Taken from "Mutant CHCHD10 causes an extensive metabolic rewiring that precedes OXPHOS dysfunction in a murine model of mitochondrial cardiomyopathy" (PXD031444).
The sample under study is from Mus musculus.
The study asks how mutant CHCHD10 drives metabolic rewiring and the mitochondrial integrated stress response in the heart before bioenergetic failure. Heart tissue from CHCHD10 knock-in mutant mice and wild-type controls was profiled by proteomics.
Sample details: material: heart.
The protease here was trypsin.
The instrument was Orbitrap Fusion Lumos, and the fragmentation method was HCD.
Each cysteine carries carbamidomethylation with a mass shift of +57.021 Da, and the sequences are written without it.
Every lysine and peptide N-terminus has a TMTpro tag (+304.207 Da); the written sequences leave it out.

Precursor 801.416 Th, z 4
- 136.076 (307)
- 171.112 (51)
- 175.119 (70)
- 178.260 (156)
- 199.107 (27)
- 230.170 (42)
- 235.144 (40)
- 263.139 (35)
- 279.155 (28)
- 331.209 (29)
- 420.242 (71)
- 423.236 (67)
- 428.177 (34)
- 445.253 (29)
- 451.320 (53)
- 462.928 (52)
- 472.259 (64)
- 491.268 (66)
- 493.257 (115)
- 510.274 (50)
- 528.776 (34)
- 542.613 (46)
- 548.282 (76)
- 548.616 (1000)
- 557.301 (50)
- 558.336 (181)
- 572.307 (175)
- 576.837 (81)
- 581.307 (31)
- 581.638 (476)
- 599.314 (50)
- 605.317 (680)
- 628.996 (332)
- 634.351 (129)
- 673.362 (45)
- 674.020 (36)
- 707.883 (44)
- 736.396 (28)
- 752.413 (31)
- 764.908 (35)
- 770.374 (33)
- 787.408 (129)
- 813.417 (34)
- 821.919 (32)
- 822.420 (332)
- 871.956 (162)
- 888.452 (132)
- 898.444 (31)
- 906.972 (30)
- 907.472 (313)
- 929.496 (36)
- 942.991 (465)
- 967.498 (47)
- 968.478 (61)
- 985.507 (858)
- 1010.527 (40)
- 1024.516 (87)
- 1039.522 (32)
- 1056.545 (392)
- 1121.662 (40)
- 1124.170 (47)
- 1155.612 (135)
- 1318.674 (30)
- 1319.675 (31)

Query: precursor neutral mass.
The m/z less the proton mass (1.00728), all multiplied by 4, is 3201.635 Da.

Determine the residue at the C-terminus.
R = arginine.

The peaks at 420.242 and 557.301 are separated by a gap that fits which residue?
Spacing 137.059 -> histidine (H), residue mass 137.059.

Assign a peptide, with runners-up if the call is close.
DHYKDFGGDVAAYVAPTNDLNGVR [99%]

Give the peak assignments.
[(136.076, "immonium Y"), (171.112, "int VA"), (175.119, "y1"), (199.107, "int PT"), (235.144, "int YV-CO"), (263.139, "int YV"), (279.155, "b2++"), (331.209, "y3"), (420.242, "b1"), (423.236, "b5+++"), (428.177, "int PTND"), (445.253, "y4"), (472.259, "b6+++"), (491.268, "b7+++"), (493.257, "y9++"), (510.274, "b8+++"), (528.776, "y10++"), (548.616, "b9+++"), (557.301, "b2"), (558.336, "y5"), (576.837, "b4++"), (581.638, "b10+++"), (605.317, "b11+++"), (628.996, "b12+++"), (634.351, "b5++"), (673.362, "y6"), (707.883, "b6++"), (736.396, "b7++"), (764.908, "b8++"), (770.374, "y7-NH3"), (787.408, "y7"), (813.417, "b9-H2O++"), (822.420, "b9++"), (871.956, "b10++"), (888.452, "y8"), (907.472, "b11++"), (942.991, "b12++"), (967.498, "y9-H2O"), (968.478, "y19++"), (985.507, "y9"), (1024.516, "b13++"), (1039.522, "y10-NH3"), (1056.545, "y10"), (1155.612, "y11"), (1318.674, "y12"), (1319.675, "y12 iso1")]

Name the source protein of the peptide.
Clustered mitochondria protein homolog (Cluh, Q5SW19), residues 434 to 457.

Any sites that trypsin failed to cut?
Missed sites: 1, after K4.

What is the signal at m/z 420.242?
For m/z 420.242, the assignment is b1: the first residue (D), charge 1+.

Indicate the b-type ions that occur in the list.
b1, b2, b4, b5, b6, b7, b8, b9, b10, b11, b12 and b13.